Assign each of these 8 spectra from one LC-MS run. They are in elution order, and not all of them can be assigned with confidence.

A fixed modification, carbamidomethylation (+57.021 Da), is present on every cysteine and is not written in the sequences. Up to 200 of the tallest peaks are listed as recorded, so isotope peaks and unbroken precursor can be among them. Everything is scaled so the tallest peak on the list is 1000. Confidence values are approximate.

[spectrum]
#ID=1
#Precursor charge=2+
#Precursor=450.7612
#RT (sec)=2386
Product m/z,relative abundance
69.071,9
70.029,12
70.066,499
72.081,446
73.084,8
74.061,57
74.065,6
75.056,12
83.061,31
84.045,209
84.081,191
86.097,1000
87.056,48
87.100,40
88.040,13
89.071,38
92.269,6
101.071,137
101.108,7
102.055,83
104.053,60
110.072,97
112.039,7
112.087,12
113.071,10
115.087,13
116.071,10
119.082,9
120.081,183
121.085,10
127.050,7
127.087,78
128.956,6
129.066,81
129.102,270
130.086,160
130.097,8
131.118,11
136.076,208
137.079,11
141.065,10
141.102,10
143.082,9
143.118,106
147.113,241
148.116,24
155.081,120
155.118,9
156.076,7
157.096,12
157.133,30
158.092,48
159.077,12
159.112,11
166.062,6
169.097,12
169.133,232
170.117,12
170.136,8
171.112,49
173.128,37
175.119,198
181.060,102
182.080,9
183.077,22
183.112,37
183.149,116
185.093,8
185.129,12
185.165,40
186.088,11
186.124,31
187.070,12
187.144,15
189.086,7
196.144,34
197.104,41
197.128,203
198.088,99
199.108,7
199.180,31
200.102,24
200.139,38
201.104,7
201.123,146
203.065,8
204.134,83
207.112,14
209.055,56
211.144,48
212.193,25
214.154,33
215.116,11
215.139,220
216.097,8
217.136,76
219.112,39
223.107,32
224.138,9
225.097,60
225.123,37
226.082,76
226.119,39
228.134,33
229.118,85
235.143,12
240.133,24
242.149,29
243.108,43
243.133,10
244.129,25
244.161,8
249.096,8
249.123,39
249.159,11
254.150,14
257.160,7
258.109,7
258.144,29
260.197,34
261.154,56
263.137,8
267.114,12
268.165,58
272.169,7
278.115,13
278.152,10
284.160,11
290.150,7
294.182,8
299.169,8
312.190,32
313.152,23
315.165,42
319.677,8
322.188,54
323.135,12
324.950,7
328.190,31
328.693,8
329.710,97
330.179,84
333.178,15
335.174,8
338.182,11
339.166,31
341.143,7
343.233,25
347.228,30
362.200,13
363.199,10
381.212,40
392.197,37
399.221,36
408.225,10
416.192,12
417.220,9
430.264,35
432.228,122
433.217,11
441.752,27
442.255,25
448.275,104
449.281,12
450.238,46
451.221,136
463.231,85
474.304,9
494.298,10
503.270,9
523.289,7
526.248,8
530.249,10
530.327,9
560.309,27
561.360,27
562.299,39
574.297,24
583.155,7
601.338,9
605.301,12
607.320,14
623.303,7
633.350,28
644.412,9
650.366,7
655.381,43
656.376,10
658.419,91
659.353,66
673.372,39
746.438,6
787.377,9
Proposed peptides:
- QNPITSIK (confidence 90%)
Calculated mass: 899.5076 Da | Error: +0.2 ppm | Bonds covered: 6 of 7 | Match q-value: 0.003
Marked peaks:
70.07,immonium P
74.06,immonium T
84.05,immonium Q-NH3
84.08,immonium K-NH3
86.10,immonium L/I
87.06,immonium N
87.10,immonium L/I 13C
101.07,a1
101.11,immonium K
129.10,y1-H2O
130.09,y1-NH3
147.11,y1
148.12,y1 13C
215.12,a2
225.10,b2-H2O
226.08,b2-NH3
243.11,b2
260.20,y2
294.18,int. PIT-H2O
312.19,int. PIT
323.14,b3-NH3
329.71,y6(2+)
347.23,y3
399.22,int. PITS
430.26,y4-H2O
441.75,precursor-H2O(2+)
442.26,precursor-H2O(2+) 13C
448.28,y4
449.28,y4 13C
561.36,y5
658.42,y6

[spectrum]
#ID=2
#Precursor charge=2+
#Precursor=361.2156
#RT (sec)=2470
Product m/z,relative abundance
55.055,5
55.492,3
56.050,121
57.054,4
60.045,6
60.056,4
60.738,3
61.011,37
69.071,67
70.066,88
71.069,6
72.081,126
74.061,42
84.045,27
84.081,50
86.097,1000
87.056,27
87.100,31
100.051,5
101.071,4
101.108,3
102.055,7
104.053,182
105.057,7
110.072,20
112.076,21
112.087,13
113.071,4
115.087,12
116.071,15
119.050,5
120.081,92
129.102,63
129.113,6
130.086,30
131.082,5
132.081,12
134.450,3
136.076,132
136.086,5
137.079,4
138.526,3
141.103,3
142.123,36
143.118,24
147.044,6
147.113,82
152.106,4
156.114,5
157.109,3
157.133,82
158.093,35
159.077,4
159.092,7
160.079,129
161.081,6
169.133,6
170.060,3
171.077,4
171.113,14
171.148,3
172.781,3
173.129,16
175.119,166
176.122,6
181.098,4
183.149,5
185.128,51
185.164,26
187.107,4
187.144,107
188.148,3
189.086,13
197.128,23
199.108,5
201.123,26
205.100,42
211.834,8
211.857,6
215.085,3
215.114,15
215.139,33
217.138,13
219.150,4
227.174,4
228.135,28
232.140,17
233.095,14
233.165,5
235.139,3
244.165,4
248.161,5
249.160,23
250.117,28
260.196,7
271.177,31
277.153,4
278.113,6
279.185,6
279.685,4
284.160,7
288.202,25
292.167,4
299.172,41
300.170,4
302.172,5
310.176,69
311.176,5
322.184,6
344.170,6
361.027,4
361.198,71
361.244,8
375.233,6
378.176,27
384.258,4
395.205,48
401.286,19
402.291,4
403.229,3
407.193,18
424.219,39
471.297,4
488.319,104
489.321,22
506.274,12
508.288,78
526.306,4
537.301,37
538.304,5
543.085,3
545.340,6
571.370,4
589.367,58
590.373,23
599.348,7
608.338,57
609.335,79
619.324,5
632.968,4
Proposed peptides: unknown

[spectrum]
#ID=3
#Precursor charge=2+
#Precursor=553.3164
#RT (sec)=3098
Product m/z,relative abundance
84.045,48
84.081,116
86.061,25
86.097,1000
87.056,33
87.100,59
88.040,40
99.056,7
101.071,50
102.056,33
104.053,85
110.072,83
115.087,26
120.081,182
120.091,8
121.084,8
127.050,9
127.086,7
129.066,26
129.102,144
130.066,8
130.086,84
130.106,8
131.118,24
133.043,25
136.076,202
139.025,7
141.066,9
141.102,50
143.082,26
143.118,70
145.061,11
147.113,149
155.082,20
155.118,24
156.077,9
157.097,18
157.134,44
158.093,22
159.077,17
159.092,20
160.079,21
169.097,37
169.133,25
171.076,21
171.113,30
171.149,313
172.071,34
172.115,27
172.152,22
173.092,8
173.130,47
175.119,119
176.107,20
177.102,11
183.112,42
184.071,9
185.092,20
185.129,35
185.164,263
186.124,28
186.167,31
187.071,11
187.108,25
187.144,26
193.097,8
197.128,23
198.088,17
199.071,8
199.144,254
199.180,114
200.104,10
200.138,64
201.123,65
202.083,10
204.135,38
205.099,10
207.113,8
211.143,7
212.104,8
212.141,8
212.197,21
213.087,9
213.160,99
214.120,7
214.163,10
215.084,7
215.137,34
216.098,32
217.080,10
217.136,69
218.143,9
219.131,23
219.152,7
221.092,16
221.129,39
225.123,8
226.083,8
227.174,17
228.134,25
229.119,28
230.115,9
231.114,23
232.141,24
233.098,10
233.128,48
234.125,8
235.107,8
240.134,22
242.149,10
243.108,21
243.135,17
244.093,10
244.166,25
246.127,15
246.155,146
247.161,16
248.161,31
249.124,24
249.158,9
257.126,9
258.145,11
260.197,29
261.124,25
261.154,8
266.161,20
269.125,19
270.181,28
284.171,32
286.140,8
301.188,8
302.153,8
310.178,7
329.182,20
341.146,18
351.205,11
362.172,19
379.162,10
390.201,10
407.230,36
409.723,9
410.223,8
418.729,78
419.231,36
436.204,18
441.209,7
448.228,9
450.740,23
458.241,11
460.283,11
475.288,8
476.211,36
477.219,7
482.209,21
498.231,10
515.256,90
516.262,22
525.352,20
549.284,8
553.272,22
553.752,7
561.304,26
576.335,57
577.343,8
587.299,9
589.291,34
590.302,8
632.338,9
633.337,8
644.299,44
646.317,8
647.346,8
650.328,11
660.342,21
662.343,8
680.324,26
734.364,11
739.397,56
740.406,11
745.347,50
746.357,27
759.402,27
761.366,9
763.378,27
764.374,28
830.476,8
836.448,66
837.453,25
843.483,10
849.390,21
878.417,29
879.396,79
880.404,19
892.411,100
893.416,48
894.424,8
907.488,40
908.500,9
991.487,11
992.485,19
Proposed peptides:
- VVAPYTNITK (confidence 80%)
Marked peaks:
84.08,immonium K-NH3
86.10,immonium L/I
87.06,immonium N
87.10,immonium L/I 13C
129.10,y1-H2O
130.09,y1-NH3
130.11,y1-H2O 13C
136.08,immonium Y
147.11,y1
171.15,a2
172.15,a2 13C
199.14,b2
248.16,y2
270.18,b3
329.18,int. TNI
362.17,int. PYT
379.16,int. YTN
409.72,y7-H2O(2+)
410.22,y7-H2O(2+) 13C
418.73,y7(2+)
419.23,y7(2+) 13C
475.29,y4
476.21,int. PYTN
477.22,int. PYTN 13C
576.34,y5
577.34,y5 13C
739.40,y6
740.41,y6 13C
836.45,y7
837.45,y7 13C
907.49,y8

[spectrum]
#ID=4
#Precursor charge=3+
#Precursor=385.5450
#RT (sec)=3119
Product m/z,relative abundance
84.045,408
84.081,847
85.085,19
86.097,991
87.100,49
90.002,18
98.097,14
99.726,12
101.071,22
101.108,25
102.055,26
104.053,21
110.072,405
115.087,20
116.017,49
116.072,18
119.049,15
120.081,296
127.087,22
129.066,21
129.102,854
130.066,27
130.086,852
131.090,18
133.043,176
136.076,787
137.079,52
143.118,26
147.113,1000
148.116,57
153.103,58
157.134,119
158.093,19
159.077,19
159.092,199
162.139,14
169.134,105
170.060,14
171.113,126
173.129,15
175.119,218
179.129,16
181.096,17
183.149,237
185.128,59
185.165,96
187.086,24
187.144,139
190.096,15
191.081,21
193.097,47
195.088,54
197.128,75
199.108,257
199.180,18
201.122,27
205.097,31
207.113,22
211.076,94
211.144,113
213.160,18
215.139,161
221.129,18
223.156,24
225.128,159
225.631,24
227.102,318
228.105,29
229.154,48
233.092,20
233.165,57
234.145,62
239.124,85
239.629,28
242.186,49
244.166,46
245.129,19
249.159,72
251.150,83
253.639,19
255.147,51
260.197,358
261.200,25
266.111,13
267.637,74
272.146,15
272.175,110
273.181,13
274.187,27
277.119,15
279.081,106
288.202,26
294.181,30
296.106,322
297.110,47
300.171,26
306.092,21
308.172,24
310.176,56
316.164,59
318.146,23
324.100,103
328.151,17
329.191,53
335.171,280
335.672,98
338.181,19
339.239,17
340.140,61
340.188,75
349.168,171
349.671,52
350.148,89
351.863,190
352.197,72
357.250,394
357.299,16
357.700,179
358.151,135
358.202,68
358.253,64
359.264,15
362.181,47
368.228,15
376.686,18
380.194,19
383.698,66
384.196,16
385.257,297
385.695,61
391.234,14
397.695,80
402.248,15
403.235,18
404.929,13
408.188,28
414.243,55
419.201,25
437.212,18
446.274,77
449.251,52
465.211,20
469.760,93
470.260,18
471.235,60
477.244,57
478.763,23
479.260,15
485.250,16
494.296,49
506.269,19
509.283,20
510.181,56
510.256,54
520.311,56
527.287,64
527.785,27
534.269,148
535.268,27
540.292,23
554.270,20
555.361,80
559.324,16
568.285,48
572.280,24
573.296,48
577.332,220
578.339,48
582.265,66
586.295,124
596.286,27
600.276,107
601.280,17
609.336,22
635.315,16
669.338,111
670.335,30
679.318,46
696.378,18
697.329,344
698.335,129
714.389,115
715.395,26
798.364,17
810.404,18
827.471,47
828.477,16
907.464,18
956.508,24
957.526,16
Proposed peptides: not identified

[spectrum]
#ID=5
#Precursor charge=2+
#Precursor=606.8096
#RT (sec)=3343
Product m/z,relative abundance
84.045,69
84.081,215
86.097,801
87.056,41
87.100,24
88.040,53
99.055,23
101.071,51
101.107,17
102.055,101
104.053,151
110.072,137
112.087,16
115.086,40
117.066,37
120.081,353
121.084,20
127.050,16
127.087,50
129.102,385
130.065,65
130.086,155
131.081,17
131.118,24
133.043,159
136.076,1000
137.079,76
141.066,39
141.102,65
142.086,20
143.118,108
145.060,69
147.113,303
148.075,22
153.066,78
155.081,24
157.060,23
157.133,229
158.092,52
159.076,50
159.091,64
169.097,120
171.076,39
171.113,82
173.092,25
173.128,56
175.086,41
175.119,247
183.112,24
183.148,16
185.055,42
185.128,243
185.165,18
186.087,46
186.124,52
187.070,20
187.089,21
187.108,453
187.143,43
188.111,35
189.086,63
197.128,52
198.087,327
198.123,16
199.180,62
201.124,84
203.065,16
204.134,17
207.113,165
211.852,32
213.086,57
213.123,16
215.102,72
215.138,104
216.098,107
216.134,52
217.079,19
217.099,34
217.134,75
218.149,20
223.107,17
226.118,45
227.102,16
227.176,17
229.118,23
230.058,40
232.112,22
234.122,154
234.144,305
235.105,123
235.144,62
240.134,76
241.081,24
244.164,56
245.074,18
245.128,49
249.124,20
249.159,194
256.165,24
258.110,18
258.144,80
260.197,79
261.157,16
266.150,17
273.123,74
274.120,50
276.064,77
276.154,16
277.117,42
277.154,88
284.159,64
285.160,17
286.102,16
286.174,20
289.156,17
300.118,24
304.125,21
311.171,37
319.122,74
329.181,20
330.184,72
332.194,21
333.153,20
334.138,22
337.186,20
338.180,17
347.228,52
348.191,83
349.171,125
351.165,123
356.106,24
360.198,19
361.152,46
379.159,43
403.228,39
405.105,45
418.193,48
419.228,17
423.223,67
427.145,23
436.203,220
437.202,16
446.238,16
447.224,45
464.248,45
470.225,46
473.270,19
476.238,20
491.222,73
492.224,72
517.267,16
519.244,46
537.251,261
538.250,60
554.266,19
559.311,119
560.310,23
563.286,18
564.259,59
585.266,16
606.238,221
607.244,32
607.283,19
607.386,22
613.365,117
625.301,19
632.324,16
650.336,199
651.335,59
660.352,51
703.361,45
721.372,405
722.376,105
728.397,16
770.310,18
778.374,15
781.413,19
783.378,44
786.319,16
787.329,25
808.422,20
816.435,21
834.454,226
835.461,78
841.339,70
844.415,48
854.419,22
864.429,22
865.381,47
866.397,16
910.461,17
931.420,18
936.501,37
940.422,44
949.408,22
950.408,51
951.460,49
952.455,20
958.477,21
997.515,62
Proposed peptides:
- ALYEKATSSDK (confidence 90%)
Calculated mass: 1211.6034 Da | Error: +1.0 ppm | Bonds covered: 7 of 10 | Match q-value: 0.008
Marked peaks:
84.05,immonium E-H2O
84.08,immonium K-NH3
86.10,immonium L/I
87.10,immonium L/I 13C
88.04,immonium D
101.11,immonium K
102.06,immonium E
129.10,y1-H2O
130.09,y1-NH3
136.08,immonium Y
137.08,immonium Y 13C
147.11,y1
157.13,a2
185.13,b2
311.17,int. EKA-H2O
329.18,int. EKA
330.18,b3-H2O
348.19,b3
349.17,y3
418.19,y4-H2O
436.20,y4
476.24,b9(2+)
519.24,y5-H2O
537.25,y5
538.25,y5 13C

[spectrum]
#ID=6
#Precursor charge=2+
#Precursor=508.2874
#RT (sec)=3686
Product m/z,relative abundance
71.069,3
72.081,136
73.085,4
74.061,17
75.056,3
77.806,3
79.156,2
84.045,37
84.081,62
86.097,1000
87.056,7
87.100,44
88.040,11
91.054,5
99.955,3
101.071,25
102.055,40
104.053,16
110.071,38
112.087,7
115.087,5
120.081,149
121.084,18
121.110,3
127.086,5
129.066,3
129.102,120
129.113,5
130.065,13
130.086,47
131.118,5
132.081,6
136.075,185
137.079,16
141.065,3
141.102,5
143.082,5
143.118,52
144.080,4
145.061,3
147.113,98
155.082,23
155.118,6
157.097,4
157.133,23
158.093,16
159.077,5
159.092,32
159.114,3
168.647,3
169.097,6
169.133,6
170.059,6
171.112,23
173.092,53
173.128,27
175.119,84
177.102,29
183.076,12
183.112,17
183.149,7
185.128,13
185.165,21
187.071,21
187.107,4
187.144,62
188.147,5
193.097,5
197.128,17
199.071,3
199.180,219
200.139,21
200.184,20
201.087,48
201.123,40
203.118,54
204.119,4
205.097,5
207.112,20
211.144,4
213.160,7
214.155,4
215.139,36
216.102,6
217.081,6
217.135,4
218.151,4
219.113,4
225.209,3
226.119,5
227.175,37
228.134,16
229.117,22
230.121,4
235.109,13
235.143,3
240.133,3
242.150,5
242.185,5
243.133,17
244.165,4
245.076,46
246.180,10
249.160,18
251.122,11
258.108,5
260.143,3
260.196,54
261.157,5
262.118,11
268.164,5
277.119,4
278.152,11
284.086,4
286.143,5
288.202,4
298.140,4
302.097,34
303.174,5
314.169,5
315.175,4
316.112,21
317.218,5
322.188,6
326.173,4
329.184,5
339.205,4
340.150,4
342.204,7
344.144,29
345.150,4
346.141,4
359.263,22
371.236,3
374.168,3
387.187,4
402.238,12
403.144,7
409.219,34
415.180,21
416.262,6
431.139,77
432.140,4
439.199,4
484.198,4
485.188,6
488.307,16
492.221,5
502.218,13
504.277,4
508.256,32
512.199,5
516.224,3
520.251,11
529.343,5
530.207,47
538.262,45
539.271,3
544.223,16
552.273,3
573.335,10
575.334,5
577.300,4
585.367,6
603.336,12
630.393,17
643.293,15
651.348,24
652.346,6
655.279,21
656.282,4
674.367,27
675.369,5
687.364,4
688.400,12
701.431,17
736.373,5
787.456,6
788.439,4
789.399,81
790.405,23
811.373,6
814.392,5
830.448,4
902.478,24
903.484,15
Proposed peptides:
- ILDADEVIK (confidence 98%)
Calculated mass: 1014.5597 Da | Error: +0.5 ppm | Bonds covered: 8 of 8 | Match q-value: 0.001
Marked peaks:
72.08,immonium V
73.09,immonium V 13C
84.05,immonium E-H2O
84.08,immonium K-NH3
86.10,immonium L/I
87.10,immonium L/I 13C
88.04,immonium D
102.06,immonium E
129.10,y1-H2O
130.09,y1-NH3
147.11,y1
159.08,int. DA-CO
185.17,int. VI-CO
187.07,int. DA
199.18,a2
200.18,a2 13C
201.12,int. LD-CO
213.16,int. VI
217.08,int. DE-CO
227.18,b2
229.12,int. LD
230.12,int. LD 13C
242.19,y2-H2O
245.08,int. DE
260.20,y2
302.10,int. DAD
316.11,int. ADE
342.20,b3
344.14,int. DEV
345.15,int. DEV 13C
359.26,y3
415.18,int. LDAD
431.14,int. DADE
432.14,int. DADE 13C
488.31,y4
603.34,y5
674.37,y6
675.37,y6 13C
789.40,y7
790.41,y7 13C
902.48,y8
903.48,y8 13C

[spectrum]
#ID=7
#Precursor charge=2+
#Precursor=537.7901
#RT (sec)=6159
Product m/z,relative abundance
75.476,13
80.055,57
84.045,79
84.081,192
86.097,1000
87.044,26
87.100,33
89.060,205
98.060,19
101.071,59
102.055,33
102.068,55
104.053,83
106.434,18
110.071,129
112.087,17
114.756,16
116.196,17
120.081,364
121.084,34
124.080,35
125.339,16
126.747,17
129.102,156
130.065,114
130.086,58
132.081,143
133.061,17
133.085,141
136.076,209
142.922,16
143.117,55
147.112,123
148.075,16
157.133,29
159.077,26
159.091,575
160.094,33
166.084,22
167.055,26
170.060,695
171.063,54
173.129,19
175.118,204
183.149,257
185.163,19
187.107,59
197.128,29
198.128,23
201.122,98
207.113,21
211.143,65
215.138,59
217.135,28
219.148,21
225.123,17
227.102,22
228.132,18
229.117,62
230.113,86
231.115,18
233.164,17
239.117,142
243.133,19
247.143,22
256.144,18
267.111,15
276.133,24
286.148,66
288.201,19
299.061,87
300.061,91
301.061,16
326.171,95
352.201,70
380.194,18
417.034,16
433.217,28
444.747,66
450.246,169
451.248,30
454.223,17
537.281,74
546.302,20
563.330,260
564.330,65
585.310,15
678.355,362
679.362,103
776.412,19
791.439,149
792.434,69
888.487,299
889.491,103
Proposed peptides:
- WPIDIFQR (confidence 95%)
Calculated mass: 1073.5658 Da | Error: -0.2 ppm | Bonds covered: 6 of 7 | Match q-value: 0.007
Marked peaks:
84.05,immonium Q-NH3
86.10,immonium L/I
87.10,immonium L/I 13C
101.07,immonium Q
112.09,immonium R-NH3
120.08,immonium F
121.08,immonium F 13C
159.09,immonium W
160.09,immonium W 13C
175.12,y1
183.15,int. PI-CO
201.12,int. ID-CO
211.14,int. PI
229.12,int. ID
256.14,a2
276.13,int. FQ
286.15,y2-NH3
326.17,int. PID
433.22,y3-NH3
444.75,y7(2+)
450.25,y3
451.25,y3 13C
546.30,y4-NH3
563.33,y4
564.33,y4 13C
678.36,y5
679.36,y5 13C
791.44,y6
888.49,y7
889.49,y7 13C

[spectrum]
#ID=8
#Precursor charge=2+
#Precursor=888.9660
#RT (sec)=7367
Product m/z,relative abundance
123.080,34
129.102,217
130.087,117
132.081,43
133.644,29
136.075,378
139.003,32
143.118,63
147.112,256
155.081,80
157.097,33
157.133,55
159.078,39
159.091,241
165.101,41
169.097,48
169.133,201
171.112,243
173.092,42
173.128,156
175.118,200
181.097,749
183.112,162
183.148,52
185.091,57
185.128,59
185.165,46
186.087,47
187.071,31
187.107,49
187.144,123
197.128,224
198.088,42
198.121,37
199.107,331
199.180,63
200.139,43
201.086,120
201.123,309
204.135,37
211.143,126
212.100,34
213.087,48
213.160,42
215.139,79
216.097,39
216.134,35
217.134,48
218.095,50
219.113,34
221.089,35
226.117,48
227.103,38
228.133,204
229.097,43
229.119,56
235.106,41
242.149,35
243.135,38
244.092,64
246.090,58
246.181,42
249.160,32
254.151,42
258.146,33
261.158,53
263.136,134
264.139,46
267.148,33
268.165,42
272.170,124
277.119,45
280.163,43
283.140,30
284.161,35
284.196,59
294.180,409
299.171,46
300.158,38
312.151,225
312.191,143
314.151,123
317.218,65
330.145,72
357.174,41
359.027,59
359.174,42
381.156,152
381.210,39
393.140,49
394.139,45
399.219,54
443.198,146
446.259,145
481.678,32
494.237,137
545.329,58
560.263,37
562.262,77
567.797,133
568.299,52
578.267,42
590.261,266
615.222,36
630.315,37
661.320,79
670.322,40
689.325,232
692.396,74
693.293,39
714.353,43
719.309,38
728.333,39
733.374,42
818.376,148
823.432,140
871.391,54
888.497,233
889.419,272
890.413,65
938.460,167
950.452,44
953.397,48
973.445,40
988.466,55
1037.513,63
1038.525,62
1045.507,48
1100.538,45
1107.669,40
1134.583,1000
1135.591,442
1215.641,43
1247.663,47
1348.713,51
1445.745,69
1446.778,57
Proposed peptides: no peptide assigned

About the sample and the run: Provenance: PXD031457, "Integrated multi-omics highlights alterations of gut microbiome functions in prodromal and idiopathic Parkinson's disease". Experimental condition: organism: human gut metagenome; material: feces. Digested with trypsin. Data acquired on Q Exactive HF.